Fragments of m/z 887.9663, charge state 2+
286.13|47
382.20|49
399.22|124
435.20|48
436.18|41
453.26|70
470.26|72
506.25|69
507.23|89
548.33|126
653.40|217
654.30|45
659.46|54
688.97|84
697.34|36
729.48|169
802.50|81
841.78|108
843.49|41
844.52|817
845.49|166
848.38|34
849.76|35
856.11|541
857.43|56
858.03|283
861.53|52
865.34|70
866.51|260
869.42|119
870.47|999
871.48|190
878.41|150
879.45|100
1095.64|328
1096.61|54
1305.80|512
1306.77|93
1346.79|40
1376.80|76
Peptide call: (+43.01)-QNLAPLPHSDATIAGAR
Probability correct: 40%
Other possibilities: something else - 60%
Precursor neutral mass: 1773.918 Da
Ions assigned:
286.13 b2
382.20 b3-NH3
399.22 b3
453.26 b4-NH3
470.26 b4
548.33 y11²⁺
653.40 y13²⁺
659.46 y7
688.97 y14²⁺
802.50 y16²⁺
843.49 y9-H2O
844.52 y9-NH3
845.49 y9-NH3 iso1
861.53 y9
1095.64 y11
1096.61 y11 iso1
1305.80 y13
1306.77 y13 iso1
1376.80 y14

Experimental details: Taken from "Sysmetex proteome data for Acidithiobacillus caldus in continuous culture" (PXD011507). This sample is of Acidithiobacillus caldus origin. The sample: strain: DSM 8584; genome: GCF_000175575.2; setting: axenic continuous culture, 38 °C; medium: Mackintosh basal salt medium with 5 mM potassium tetrathionate, pH 2.0. The digest was prepared with trypsin. Data were collected with CID fragmentation on LTQ Orbitrap Elite. Fragments were measured at unit resolution, so match them within 0.5 m/z.